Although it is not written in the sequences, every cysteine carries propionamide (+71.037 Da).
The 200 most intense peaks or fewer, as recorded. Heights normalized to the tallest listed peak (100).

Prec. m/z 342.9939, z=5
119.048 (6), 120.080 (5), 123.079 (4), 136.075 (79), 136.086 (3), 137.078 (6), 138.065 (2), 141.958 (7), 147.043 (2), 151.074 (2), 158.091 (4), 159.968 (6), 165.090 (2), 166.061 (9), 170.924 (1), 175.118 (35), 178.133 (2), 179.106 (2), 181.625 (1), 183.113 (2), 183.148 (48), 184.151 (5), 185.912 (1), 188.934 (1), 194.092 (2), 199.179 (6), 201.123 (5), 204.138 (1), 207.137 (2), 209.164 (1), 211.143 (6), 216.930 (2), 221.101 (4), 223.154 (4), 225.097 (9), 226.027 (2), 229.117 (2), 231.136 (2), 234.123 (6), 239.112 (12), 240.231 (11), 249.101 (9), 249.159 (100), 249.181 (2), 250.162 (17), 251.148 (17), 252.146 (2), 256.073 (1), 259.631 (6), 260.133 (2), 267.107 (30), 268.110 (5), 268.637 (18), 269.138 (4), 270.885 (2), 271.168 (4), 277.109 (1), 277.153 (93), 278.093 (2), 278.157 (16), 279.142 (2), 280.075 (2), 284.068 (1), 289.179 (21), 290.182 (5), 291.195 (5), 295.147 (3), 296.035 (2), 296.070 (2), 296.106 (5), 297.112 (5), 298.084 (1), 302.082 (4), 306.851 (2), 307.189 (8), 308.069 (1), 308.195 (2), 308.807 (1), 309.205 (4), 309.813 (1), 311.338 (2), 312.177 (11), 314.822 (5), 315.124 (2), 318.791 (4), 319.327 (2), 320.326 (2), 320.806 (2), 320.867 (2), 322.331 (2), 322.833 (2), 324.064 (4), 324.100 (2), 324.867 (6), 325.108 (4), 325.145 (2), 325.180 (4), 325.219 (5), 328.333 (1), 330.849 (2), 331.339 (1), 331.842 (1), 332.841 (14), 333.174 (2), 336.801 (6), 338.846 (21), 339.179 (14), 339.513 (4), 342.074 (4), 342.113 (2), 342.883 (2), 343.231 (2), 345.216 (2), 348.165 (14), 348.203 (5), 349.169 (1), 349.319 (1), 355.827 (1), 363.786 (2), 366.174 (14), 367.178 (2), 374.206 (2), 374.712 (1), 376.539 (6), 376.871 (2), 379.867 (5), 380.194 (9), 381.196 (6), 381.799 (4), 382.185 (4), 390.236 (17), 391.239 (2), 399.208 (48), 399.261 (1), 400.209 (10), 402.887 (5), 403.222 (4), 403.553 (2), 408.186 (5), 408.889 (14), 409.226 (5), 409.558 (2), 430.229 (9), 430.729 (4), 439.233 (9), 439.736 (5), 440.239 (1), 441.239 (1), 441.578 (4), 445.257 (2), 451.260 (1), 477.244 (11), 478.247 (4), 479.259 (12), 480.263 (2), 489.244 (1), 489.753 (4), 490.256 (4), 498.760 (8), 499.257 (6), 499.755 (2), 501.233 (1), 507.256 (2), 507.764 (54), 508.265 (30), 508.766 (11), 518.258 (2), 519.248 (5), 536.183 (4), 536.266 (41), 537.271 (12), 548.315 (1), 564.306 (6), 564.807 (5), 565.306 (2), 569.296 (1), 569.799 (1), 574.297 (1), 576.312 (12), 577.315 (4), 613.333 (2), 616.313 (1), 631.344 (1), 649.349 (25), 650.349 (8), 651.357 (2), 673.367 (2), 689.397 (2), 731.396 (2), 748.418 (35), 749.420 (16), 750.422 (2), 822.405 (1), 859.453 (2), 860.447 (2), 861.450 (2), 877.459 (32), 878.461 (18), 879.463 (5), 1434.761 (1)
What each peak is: 175.118 y1 | 312.177 y2 | 399.208 y3 | 536.266 y4 | 268.637 y4^2+ | 649.349 y5 | 325.180 y5^2+ | 748.418 y6 | 374.712 y6^2+ | 877.459 y7 | 439.233 y7^2+ | 507.764 y8^2+ | 338.846 y8^3+ | 564.306 y9^2+ | 376.539 y9^3+ | 408.889 y10^3+ | 441.239 y11^3+ | 277.153 b2 | 390.236 b3 | 158.091 y1-NH3 | 295.147 y2-NH3 | 381.196 y3-H2O | 382.185 y3-NH3 | 518.258 y4-H2O | 259.631 y4-H2O^2+ | 631.344 y5-H2O | 731.396 y6-NH3 | 859.453 y7-H2O | 430.229 y7-H2O^2+ | 498.760 y8-H2O^2+ | 249.159 a2 | 183.148 LP-CO internal | 201.123 EV-CO internal | 211.143 LP internal | 223.154 IH-CO internal | 225.097 HS internal | 229.117 EV internal | 239.112 HE-CO internal | 251.148 IH internal | 267.107 HE internal | 308.195 LPP internal | 348.165 HEV-H2O internal | 348.203 PIH internal | 366.174 HEV internal | 380.194 IHE internal | 445.257 PPIH internal | 477.244 PIHE internal | 479.259 IHEV internal | 574.297 PPIHE internal | 576.312 PIHEV internal | 673.367 PPIHEV internal | 689.397 PIHEVI internal | 136.075 Y immonium | 137.078 Y immonium 13C | 184.151 LP-CO internal 13C | 250.162 a2 13C | 260.133 y4-H2O^2+ 13C | 268.110 HE internal 13C | 269.138 y4^2+ 13C | 278.157 b2 13C | 339.179 y8^3+ 13C | 339.513 y8^3+ 13C2 | 349.169 HEV-H2O internal 13C | 367.178 HEV internal 13C | 376.871 y9^3+ 13C | 391.239 b3 13C | 400.209 y3 13C | 409.226 y10^3+ 13C | 409.558 y10^3+ 13C2 | 430.729 y7-H2O^2+ 13C | 439.736 y7^2+ 13C | 440.239 y7^2+ 13C2 | 478.247 PIHE internal 13C | 480.263 IHEV internal 13C | 499.257 y8-H2O^2+ 13C | 499.755 y8-H2O^2+ 13C2 | 508.265 y8^2+ 13C | 508.766 y8^2+ 13C2 | 537.271 y4 13C | 564.807 y9^2+ 13C | 565.306 y9^2+ 13C2 | 577.315 PIHEV internal 13C | 650.349 y5 13C | 651.357 y5 13C2 | 749.420 y6 13C | 750.422 y6 13C2 | 878.461 y7 13C | 879.463 y7 13C2
Match: YLLPPIHEVIHSHR
Confidence: 0.99
Matched intensity: 76%
Bond coverage: 12 of 13
Observed mass: 1709.933 Da
Termini: one end was not made by the enzyme
Residues whose order the peaks leave open: Y1-L2

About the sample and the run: organism=Homo sapiens. Recorded for this sample: material: brain tissue, Brodmann area 39; extract: sarkosyl-insoluble fraction; clinical group: progressive supranuclear palsy. The protease used was trypsin. The measurements used Q Exactive HF as the mass spectrometer and HCD for fragmentation.